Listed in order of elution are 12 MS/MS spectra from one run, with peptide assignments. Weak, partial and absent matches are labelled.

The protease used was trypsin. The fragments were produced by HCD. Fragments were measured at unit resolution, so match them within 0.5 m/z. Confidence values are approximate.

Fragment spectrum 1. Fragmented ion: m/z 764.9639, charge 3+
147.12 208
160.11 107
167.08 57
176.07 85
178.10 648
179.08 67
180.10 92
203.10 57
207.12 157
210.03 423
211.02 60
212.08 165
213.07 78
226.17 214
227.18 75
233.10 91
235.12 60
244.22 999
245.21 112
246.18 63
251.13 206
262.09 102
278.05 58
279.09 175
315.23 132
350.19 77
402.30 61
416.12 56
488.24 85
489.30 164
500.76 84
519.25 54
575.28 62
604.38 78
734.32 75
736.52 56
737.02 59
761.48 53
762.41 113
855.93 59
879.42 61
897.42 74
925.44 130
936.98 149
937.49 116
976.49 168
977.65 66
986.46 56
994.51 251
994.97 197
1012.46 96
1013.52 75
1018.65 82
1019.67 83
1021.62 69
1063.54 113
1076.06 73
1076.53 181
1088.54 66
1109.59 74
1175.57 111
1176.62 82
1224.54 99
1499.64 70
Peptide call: AAYDYC[+57.0215]EH[+57.0215]YSPDC[+57.0215]DSSAPK
Assignment confidence: 0.55
Could also be: AAYDYC[+57.0215]E[+57.0215]HYSPDC[+57.0215]DSSAPK, 0.15
Same sequence; the site is what is uncertain.
Interpreted peaks (top candidate): 147.12 -> y(1), 226.17 -> y(2)-H2O, 244.22 -> y(2), 315.23 -> y(3), 402.30 -> y(4), 489.30 -> y(5), 604.38 -> y(6), 879.42 -> y(8), 936.98 -> y(15)^2, 976.49 -> y(9), 977.65 -> y(9) M+1, 994.51 -> y(16)^2, 1063.54 -> y(10), 1076.06 -> y(17)^2

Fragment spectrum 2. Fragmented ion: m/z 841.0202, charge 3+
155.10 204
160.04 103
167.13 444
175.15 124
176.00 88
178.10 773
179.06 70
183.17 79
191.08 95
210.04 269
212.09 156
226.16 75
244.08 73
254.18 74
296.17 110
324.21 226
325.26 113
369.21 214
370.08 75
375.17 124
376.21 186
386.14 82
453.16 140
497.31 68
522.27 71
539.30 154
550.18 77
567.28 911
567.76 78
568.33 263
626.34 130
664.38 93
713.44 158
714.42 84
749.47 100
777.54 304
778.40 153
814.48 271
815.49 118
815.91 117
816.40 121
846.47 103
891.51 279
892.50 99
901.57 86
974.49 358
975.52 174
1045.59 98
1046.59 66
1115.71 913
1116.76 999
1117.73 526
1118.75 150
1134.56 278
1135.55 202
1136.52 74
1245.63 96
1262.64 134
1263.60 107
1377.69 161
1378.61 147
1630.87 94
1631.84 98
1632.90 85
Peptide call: H[+57.0215]EENPINPGVDQC[+57.0215]C[+57.0215]TSSYSNR
Assignment confidence: 0.40
Could also be: [+57.0215]-HEENPINPGVDQC[+57.0215]C[+57.0215]TSSYSNR, 0.25; HE[+57.0215]ENPINPGVDQC[+57.0215]C[+57.0215]TSSYSNR, 0.10
Same sequence; the site is what is uncertain.
Interpreted peaks (top candidate): 167.13 -> a(1), 175.15 -> y(1), 296.17 -> a(2), 324.21 -> b(2), 376.21 -> y(3), 453.16 -> b(3), 522.27 -> y(4)-NH3, 539.30 -> y(4) or a(4), 550.18 -> b(4)-NH3, 567.28 -> b(4), 567.76 -> y(9)^2, 626.34 -> y(5), 664.38 -> b(5), 713.44 -> y(6), 714.42 -> y(6) M+1, 749.47 -> a(6), 777.54 -> b(6), 778.40 -> b(6) M+1, 814.48 -> y(7), 815.49 -> y(7) M+1, 815.91 -> y(14)^2, 891.51 -> b(7), 892.50 -> b(7) M+1, 974.49 -> y(8), 975.52 -> y(8) M+1, 1045.59 -> b(9), 1046.59 -> b(9) M+1, 1116.76 -> b(19)^2, 1134.56 -> y(9), 1135.55 -> y(9) M+1, 1262.64 -> y(10), 1263.60 -> y(10) M+1, 1377.69 -> y(11), 1378.61 -> y(11) M+1, 1630.87 -> y(14), 1631.84 -> y(14) M+1

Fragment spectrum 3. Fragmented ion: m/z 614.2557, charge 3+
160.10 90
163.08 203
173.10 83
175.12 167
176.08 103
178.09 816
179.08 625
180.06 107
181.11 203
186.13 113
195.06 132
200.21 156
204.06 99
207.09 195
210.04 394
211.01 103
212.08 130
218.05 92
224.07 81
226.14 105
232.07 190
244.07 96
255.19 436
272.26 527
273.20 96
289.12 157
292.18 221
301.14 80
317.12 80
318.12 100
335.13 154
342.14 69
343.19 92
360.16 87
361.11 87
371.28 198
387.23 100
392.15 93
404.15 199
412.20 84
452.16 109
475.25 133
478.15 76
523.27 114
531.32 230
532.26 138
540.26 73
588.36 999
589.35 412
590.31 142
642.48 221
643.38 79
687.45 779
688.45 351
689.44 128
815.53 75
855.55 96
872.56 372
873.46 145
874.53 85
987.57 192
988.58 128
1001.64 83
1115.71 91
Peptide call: [+43.0058]-YQC[+57.0215]AC[+57.0215]QDGQVGC[+57.0215]VPR
Assignment confidence: 0.85
Formula: C72H113N25O26S3 | Order taken from the database: C3-C5
Interpreted peaks: 175.12 -> y(1), 186.13 -> y(3)^2, 207.09 -> b(1), 255.19 -> y(2)-NH3, 272.26 -> y(2), 318.12 -> b(2)-NH3, 335.13 -> b(2), 371.28 -> y(3), 478.15 -> b(3)-NH3, 531.32 -> y(4), 588.36 -> y(5), 589.35 -> y(5) M+1, 687.45 -> y(6), 688.45 -> y(6) M+1, 815.53 -> y(7), 872.56 -> y(8), 873.46 -> y(8) M+1, 987.57 -> y(9), 988.58 -> y(9) M+1, 1115.71 -> y(10)

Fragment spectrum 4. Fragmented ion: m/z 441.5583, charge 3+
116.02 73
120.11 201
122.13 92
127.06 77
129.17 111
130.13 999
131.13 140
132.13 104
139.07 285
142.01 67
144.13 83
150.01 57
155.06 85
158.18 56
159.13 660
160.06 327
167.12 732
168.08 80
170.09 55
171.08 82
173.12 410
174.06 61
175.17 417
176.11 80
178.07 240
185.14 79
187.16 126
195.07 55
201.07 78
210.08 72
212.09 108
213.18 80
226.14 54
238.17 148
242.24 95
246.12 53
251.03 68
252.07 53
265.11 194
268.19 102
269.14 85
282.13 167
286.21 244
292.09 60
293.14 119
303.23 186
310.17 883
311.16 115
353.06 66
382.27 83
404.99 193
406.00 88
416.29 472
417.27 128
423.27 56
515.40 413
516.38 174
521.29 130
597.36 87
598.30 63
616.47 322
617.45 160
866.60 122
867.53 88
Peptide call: H[+57.0215]DPGGWTVIQR
Assignment confidence: 0.50
Could also be: [+57.0215]-HDPGGWTVIQR, 0.20
Same sequence; the site is what is uncertain.
Interpreted peaks (top candidate): 158.18 -> y(1)-NH3, 159.13 -> W immonium, 167.12 -> a(1), 175.17 -> y(1), 282.13 -> a(2), 286.21 -> y(2)-NH3, 292.09 -> b(2)-H2O, 303.23 -> y(2), 310.17 -> b(2), 404.99 -> b(7)^2, 416.29 -> y(3), 417.27 -> y(3) M+1, 515.40 -> y(4), 516.38 -> y(4) M+1, 521.29 -> b(5), 616.47 -> y(5), 617.45 -> y(5) M+1

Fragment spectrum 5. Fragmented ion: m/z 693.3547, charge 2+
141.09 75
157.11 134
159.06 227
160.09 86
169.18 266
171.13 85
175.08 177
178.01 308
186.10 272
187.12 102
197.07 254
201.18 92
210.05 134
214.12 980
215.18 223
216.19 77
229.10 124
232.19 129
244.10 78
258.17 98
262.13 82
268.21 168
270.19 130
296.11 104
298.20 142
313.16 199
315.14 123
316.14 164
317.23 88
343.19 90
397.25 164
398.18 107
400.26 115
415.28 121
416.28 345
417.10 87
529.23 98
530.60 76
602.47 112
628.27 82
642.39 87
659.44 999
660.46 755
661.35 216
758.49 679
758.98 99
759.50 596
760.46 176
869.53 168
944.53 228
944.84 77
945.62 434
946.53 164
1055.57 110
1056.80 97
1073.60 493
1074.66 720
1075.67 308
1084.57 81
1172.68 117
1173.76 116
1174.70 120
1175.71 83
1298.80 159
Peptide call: VNVEE[+57.0215]VGGEALGR
Assignment confidence: 0.65
Could also be: VNVE[+57.0215]EVGGEALGR, 0.10
Same sequence; the site is what is uncertain.
Interpreted peaks (top candidate): 157.11 -> y(1)-H2O, 175.08 -> y(1), 186.10 -> a(2), 197.07 -> b(2)-NH3, 214.12 -> b(2), 232.19 -> y(2), 296.11 -> b(3)-NH3, 313.16 -> b(3), 416.28 -> y(4), 417.10 -> y(4) M+1, 602.47 -> y(6), 628.27 -> b(5), 642.39 -> y(7)-NH3, 659.44 -> y(7), 758.49 -> y(8), 944.53 -> y(9), 1055.57 -> y(10)-H2O, 1073.60 -> y(10), 1172.68 -> y(11)

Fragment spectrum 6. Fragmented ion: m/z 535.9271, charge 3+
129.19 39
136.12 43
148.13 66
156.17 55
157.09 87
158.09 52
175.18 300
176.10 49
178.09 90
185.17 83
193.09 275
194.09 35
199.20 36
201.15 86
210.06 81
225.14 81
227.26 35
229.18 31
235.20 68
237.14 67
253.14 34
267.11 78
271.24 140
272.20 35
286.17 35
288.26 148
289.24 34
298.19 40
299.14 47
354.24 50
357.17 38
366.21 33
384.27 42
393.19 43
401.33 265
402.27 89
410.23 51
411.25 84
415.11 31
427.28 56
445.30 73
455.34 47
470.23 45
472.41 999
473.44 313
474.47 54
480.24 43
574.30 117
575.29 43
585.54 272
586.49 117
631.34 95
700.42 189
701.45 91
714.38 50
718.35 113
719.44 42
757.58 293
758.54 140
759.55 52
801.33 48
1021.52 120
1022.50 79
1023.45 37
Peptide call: [+57.0215]-YSHEGSMGDIALLR
Assignment confidence: 0.55
Could also be: YSH[+57.0215]EGSMGDIALLR, 0.15
Same sequence; the site is what is uncertain.
Interpreted peaks (top candidate): 136.12 -> Y immonium, 157.09 -> y(1)-H2O, 175.18 -> y(1), 193.09 -> a(1), 201.15 -> y(3)^2, 271.24 -> y(2)-NH3, 288.26 -> y(2), 401.33 -> y(3), 402.27 -> y(3) M+1, 427.28 -> b(3)-H2O, 455.34 -> y(4)-NH3, 472.41 -> y(4), 473.44 -> y(4) M+1, 574.30 -> b(4), 575.29 -> b(4) M+1, 585.54 -> y(5), 586.49 -> y(5) M+1, 631.34 -> b(5), 700.42 -> y(6), 701.45 -> y(6) M+1, 718.35 -> b(6), 719.44 -> b(6) M+1, 757.58 -> y(7), 758.54 -> y(7) M+1, 1021.52 -> b(9), 1022.50 -> b(9) M+1

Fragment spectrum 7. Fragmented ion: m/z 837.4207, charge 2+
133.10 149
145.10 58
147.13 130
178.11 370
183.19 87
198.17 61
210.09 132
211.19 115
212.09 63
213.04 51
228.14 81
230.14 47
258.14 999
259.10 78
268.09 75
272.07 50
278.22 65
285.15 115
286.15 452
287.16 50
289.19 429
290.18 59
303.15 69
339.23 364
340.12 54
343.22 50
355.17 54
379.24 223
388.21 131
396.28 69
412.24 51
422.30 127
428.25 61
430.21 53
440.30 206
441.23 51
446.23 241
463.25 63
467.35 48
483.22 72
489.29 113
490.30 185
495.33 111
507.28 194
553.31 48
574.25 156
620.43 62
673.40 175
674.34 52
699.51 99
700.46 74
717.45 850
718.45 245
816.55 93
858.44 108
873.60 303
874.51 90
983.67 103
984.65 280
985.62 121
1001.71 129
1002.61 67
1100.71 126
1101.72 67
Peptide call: [+57.0215]-DLC[+57.0215]QVQGVPLQTMK
Assignment confidence: 0.65
Could also be: D[+57.0215]LC[+57.0215]QVQGVPLQTMK, 0.05
Same sequence; the site is what is uncertain.
Interpreted peaks (top candidate): 145.10 -> a(1), 147.13 -> y(1), 258.14 -> a(2), 268.09 -> b(2)-H2O, 278.22 -> y(2), 286.15 -> b(2), 379.24 -> y(3), 428.25 -> b(3)-H2O, 446.23 -> b(3), 489.29 -> y(4)-H2O, 490.30 -> y(4)-NH3, 507.28 -> y(4), 574.25 -> b(4), 620.43 -> y(5), 673.40 -> b(5), 674.34 -> b(5) M+1, 699.51 -> y(6)-H2O, 717.45 -> y(6), 718.45 -> y(6) M+1, 816.55 -> y(7), 858.44 -> b(7), 873.60 -> y(8), 874.51 -> y(8) M+1, 983.67 -> y(9)-H2O, 984.65 -> y(9)-NH3, 985.62 -> y(9)-NH3 M+1, 1001.71 -> y(9), 1002.61 -> y(9) M+1, 1100.71 -> y(10), 1101.72 -> y(10) M+1

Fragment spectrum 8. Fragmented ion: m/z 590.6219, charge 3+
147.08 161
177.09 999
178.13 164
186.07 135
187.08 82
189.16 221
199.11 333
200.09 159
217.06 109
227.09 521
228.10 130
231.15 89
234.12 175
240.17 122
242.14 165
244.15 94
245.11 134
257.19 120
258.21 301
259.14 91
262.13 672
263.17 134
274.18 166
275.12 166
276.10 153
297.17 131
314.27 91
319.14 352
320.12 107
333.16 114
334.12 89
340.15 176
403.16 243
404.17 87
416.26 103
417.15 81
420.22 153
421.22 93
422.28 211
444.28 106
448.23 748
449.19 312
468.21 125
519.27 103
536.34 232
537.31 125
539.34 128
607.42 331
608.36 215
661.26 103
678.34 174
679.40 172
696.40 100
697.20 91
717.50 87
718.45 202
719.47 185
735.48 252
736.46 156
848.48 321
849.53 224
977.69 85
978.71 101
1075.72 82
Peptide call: [+57.0215]-FGGEFTPELQANFQK
Assignment confidence: 0.75
Interpreted peaks: 147.08 -> y(1), 177.09 -> a(1), 234.12 -> a(2), 244.15 -> b(2)-H2O, 257.19 -> y(2)-H2O, 258.21 -> y(2)-NH3, 262.13 -> b(2), 319.14 -> b(3), 420.22 -> a(4), 422.28 -> y(3), 448.23 -> b(4), 449.19 -> b(4) M+1, 519.27 -> y(4)-NH3, 536.34 -> y(4), 607.42 -> y(5), 678.34 -> b(6)-H2O, 696.40 -> b(6), 717.50 -> y(12)-H2O^2 or y(6)-H2O, 735.48 -> y(6), 736.46 -> y(6) M+1, 848.48 -> y(7), 849.53 -> y(7) M+1, 977.69 -> y(8)

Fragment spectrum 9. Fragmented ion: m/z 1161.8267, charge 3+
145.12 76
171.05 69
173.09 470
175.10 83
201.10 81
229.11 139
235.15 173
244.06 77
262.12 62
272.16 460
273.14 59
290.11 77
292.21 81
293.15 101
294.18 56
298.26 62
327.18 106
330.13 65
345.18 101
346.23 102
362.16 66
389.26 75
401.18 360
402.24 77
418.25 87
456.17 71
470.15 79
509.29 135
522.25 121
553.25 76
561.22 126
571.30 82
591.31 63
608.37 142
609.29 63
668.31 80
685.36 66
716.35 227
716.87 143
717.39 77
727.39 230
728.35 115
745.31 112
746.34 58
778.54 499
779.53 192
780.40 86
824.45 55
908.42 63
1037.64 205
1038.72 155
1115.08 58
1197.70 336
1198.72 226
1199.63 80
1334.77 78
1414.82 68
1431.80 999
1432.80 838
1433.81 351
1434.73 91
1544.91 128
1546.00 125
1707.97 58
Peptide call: [+43.0058]-EVEC[+57.0215]TTYSEIC[+57.0215]TMEYIPHC[+57.0215]GSDGIVYGNR
Assignment confidence: 0.80
Could also be: [+43.0058]-EVEC[+57.0215]TTYSEIC[+57.0215]TMEYLPHC[+57.0215]GSDGIVYGNR, 0.05
Mass alone cannot separate the I and L versions.
Interpreted peaks (top candidate): 173.09 -> b(1), 175.10 -> y(1), 201.10 -> b(3)^2, 244.06 -> a(2), 272.16 -> b(2), 346.23 -> y(3), 401.18 -> b(3), 402.24 -> b(3) M+1, 509.29 -> y(4), 561.22 -> b(4), 591.31 -> y(5)-NH3, 608.37 -> y(5), 609.29 -> y(5) M+1, 716.35 -> y(13)^2, 745.31 -> b(6)-H2O, 746.34 -> b(6)-H2O M+1, 778.54 -> y(7), 779.53 -> y(7) M+1, 908.42 -> b(7)-H2O, 1037.64 -> y(10), 1038.72 -> y(10) M+1, 1115.08 -> y(19)^2, 1197.70 -> y(11), 1198.72 -> y(11) M+1, 1334.77 -> y(12), 1431.80 -> y(13), 1432.80 -> y(13) M+1, 1544.91 -> y(14), 1546.00 -> y(14) M+1, 1707.97 -> y(15)

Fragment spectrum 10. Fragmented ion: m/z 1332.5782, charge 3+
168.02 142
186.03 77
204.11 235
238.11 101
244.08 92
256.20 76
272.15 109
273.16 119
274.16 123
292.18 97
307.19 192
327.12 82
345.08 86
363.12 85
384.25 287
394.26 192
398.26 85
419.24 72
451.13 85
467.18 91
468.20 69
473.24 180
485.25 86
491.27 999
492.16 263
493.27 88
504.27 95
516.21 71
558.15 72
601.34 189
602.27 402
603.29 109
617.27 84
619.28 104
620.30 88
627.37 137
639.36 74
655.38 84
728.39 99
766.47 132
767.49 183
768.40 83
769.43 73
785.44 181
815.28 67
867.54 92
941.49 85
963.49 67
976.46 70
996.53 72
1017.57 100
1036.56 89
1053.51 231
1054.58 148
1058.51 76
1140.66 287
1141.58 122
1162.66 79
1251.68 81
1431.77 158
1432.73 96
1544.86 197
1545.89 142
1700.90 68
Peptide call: [+57.0215]-ADPSAQTGIC[+57.0215]MAVEGDNC[+57.0215]VFDGVIYQSGETFQPSC[+57.0215]K
Assignment confidence: 0.65
Could also be: AD[+57.0215]PSAQTGIC[+57.0215]MAVEGDNC[+57.0215]VFDGVIYQSGETFQPSC[+57.0215]K, 0.10
Same sequence; the site is what is uncertain.
Interpreted peaks (top candidate): 244.08 -> b(2), 307.19 -> y(2), 394.26 -> y(3), 473.24 -> y(4)-H2O, 491.27 -> y(4), 492.16 -> y(4) M+1, 601.34 -> y(5)-H2O, 602.27 -> y(5)-NH3, 603.29 -> y(5)-NH3 M+1, 619.28 -> y(5), 627.37 -> b(6), 728.39 -> b(7), 766.47 -> y(6), 767.49 -> b(8)-H2O, 785.44 -> b(8), 867.54 -> y(7), 996.53 -> y(8), 1017.57 -> b(19)^2, 1036.56 -> y(9)-NH3, 1053.51 -> y(9), 1054.58 -> y(9) M+1, 1058.51 -> b(10), 1140.66 -> y(10), 1141.58 -> y(10) M+1, 1251.68 -> y(11)-NH3, 1431.77 -> y(12), 1432.73 -> y(12) M+1, 1544.86 -> y(13), 1545.89 -> y(13) M+1, 1700.90 -> y(15)

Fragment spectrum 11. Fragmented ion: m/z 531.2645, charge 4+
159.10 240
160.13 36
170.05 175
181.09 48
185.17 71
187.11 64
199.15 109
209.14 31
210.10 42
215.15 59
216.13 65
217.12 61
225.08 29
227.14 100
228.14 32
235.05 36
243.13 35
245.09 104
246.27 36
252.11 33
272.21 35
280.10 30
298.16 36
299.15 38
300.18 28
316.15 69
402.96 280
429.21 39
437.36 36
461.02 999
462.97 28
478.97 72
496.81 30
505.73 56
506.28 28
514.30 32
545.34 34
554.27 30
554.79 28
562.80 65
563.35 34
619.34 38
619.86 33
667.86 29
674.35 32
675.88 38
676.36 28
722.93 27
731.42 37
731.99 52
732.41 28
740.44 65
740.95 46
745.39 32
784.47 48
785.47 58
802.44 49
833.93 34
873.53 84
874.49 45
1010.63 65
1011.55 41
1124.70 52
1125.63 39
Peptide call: EDVIWELLNHAQEH[+57.0215]FGK
Assignment confidence: 0.65
Interpreted peaks: 159.10 -> W immonium, 227.14 -> b(2)-H2O, 245.09 -> b(2), 316.15 -> a(3), 545.34 -> y(4), 674.35 -> y(5), 740.44 -> y(12)^2, 784.47 -> y(6)-H2O, 785.47 -> y(6)-NH3, 802.44 -> y(6), 873.53 -> y(7), 874.49 -> y(7) M+1, 1010.63 -> y(8), 1011.55 -> y(8) M+1, 1124.70 -> y(9), 1125.63 -> y(9) M+1

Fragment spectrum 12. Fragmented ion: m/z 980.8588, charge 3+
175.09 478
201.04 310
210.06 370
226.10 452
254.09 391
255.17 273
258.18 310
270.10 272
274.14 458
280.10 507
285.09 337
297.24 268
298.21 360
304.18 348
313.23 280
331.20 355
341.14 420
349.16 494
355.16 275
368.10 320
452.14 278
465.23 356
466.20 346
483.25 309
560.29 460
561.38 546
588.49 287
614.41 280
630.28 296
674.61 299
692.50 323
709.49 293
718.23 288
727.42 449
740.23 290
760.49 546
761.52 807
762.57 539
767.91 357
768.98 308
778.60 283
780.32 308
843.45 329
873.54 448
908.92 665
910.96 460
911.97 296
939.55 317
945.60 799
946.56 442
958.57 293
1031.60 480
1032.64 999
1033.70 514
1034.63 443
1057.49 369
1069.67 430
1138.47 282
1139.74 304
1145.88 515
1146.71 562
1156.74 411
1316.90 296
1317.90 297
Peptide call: SGESPTANVLLSPLSVATALSALSLGAEQ[+0.9840]R
Assignment confidence: 0.75
Could also be: SGESPTANVLLSPLSVATALSALSLGAEQR as its M+1 isotope, 0.10
Either deamidation, or the instrument picked a heavier isotope.
Interpreted peaks (top candidate): 175.09 -> y(1), 274.14 -> b(3), 304.18 -> y(2), 561.38 -> y(5), 630.28 -> b(7), 674.61 -> y(6), 727.42 -> b(15)^2 or b(8)-NH3, 761.52 -> y(7), 843.45 -> b(9), 945.60 -> y(9), 946.56 -> y(9) M+1, 1032.64 -> y(10), 1033.70 -> y(10) M+1, 1069.67 -> b(11), 1317.90 -> y(13)